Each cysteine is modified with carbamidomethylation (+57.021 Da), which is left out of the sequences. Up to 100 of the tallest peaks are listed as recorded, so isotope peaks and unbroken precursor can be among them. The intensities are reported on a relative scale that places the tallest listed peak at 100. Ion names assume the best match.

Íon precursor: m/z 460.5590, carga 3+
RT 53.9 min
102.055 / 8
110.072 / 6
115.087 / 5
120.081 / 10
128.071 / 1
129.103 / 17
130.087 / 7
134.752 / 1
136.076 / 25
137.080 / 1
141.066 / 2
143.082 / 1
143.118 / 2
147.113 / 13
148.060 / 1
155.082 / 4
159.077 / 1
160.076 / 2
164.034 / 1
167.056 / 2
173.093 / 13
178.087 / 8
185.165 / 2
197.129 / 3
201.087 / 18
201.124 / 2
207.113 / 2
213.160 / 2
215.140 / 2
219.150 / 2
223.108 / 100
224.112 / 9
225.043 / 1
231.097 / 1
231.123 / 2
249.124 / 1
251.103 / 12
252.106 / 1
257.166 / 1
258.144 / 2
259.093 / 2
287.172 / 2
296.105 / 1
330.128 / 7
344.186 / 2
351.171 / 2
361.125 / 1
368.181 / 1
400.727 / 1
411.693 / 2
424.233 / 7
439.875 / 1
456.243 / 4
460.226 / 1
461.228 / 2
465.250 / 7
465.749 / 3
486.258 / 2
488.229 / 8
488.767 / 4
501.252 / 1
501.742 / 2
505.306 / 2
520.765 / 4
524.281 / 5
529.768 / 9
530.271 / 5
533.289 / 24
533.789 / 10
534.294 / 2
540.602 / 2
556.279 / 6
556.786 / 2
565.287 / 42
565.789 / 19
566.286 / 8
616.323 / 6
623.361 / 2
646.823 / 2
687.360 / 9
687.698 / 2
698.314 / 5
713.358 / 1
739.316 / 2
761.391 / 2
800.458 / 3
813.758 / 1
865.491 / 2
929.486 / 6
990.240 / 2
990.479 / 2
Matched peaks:
* 147.113 = y1
* 351.171 = y3
* 488.229 = y4
* 616.323 = y5
* 687.360 = y6
* 344.186 = y6++
* 800.458 = y7
* 400.727 = y7++
* 929.486 = y8
* 465.250 = y8++
* 529.768 = y9++
* 565.287 = y10++
* 646.823 = y11++
* 251.103 = b2
* 129.103 = y1-H2O
* 130.087 = y1-NH3
* 287.172 = y3-CH4SO
* 424.233 = y4-CH4SO
* 623.361 = y6-CH4SO
* 865.491 = y8-CH4SO
* 456.243 = y8-H2O++
* 520.765 = y9-H2O++
* 533.289 = y10-CH4SO++
* 556.279 = y10-H2O++
* 223.108 = a2
* 173.093 = internal AE-CO
* 201.087 = internal AE
* 231.097 = internal EE-CO
* 259.093 = internal EE
* 330.128 = internal AEE
* 102.055 = imm. E
* 110.072 = imm. H
* 136.076 = imm. Y
* 137.080 = imm. Y M+1
* 224.112 = a2 M+1
* 252.106 = b2 M+1
* 465.749 = y8++ M+1
* 530.271 = y9++ M+1
* 533.789 = y10-CH4SO++ M+1
* 534.294 = y10-CH4SO++ M+2
* 556.786 = y10-H2O++ M+1
* 565.789 = y10++ M+1
* 566.286 = y10++ M+2
Peptide candidates:
  SYAEELAKHGM(ox)K: 0.99
Cleavages seen: 10 of 11
Protein match: Very-long-chain 3-oxoacyl-CoA reductase (HSD17B12, Q53GQ0)

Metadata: Sample: Homo sapiens. Experimental condition: method: Q Exactive, LC-MS/MS. Proteins were digested with trypsin. How were the ions fragmented? By HCD.